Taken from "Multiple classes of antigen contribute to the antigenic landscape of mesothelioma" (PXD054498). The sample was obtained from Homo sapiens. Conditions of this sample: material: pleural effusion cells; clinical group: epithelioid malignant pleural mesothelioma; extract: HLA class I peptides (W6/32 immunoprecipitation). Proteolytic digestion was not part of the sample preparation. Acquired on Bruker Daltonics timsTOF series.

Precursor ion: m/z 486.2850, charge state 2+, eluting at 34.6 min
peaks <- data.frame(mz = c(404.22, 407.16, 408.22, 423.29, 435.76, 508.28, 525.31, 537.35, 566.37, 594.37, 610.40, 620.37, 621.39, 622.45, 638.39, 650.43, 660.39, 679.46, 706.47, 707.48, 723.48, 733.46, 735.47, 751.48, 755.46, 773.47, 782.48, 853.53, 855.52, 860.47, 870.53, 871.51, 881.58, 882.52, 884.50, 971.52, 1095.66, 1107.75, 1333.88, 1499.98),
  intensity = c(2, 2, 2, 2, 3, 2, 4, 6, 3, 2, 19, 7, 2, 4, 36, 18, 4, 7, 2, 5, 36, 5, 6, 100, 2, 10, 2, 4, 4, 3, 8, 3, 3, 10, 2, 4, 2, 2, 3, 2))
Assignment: TPIRGLLMA - confident, 99%
Modified residues: none; Theoretical neutral mass: 970.5634 Da; Precursor error: -8.1 ppm; Intensity explained: 77%; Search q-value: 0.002; From protein: Semaphorin-4D (SEMA4D, Q92854); Location: 5-13; Precursor neutral mass: 970.555 Da; Order not shown by the fragments: R4-G5
Annotation: y6 = 660.39 | y7 +I = 773.47 | y8 +P = 870.53 | y8^2 = 435.76 | b5 = 525.31 | b6 +L = 638.39 | b7 +L = 751.48 | b8 +M = 882.52 | b5-NH3 = 508.28 | b7-H2O = 733.46 | a6 = 610.40 | a7 = 723.48 | int PIRGL = 537.35 | int PIRGLL = 650.43